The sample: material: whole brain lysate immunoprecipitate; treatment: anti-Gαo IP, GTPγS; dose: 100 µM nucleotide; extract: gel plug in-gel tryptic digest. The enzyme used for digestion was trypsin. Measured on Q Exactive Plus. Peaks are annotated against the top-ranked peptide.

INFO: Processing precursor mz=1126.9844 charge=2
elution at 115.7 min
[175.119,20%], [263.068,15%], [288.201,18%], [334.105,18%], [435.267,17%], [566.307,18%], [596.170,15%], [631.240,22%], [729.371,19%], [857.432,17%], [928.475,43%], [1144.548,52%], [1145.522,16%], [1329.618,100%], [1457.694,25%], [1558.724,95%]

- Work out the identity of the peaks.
  y1 (175.119) | y2 (288.201) | y3 (435.267) | y4 (566.307) | y5 (729.371) | y6 (857.432) | y7 (928.475) | y9 (1144.548) | y11 (1329.618) | y12 (1457.694) | y13 (1558.724) | b2 (263.068) | b5 (596.170) | b6-CH4SO (631.240) | int(M(+15.99)GE) (334.105)

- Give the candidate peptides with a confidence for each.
  DM(+15.99)GEM(+15.99)VTQGQTDAQYMFLR
Confidence: very high

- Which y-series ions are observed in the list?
  y1, y2, y3, y4, y5, y6, y7, y9, y11, y12 and y13.

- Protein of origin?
  Spectrin beta chain, non-erythrocytic 1 (Sptbn1, Q62261), residues 1123 to 1141.

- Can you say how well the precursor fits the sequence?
  Using the theoretical m/z of 1126.9847, one obtains an error of -0.2 ppm.